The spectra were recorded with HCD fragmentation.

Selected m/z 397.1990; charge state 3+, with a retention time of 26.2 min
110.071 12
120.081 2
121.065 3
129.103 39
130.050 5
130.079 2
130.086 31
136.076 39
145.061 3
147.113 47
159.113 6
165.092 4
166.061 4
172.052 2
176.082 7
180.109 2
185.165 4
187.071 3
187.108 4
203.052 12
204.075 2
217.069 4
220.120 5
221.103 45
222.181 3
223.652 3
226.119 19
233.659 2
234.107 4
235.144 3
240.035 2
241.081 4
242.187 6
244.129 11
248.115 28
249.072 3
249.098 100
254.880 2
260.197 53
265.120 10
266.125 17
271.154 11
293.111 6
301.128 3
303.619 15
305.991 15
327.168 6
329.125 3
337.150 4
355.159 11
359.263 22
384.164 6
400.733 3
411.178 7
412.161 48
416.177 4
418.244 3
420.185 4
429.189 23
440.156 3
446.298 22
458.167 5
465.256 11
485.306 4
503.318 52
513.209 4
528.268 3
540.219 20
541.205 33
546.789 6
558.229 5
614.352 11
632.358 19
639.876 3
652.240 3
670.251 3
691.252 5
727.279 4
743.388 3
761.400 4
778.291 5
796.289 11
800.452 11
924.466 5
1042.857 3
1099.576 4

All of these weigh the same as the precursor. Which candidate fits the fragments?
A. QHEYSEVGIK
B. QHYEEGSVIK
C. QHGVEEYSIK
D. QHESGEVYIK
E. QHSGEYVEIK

Candidate B. Matched b and y fragment ions: 7 for A, 12 for B, 4 for C, 5 for D and 4 for E.

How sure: secure
Fragment annotation: 249.098: b2-NH3; 260.197: y2; 503.318: y5; 412.161: b3-NH3; 147.113: y1; 136.076: immonium Y; 129.103: y1-H2O; 541.205: b4-NH3; 130.086: y1-NH3; 248.115: b2-H2O; 429.189: b3; 359.263: y3; 446.298: y4; 540.219: b4-H2O; 632.358: y6; 226.119: internal-GSV-H2O; 266.125: b2; 110.071: immonium H; 244.129: internal-GSV; 614.352: y6-H2O; 265.120: internal-YE-CO; 411.178: b3-H2O; 293.111: internal-YE; 242.187: y2-H2O; 159.113: internal-SV-CO; 558.229: b4; 924.466: y8; 761.400: y7; 187.108: internal-SV; 485.306: y5-H2O; 743.388: y7-H2O; 670.251: b5-NH3; 223.652: y4++; 187.071: internal-EG; 301.128: internal-HY; 145.061: internal-GS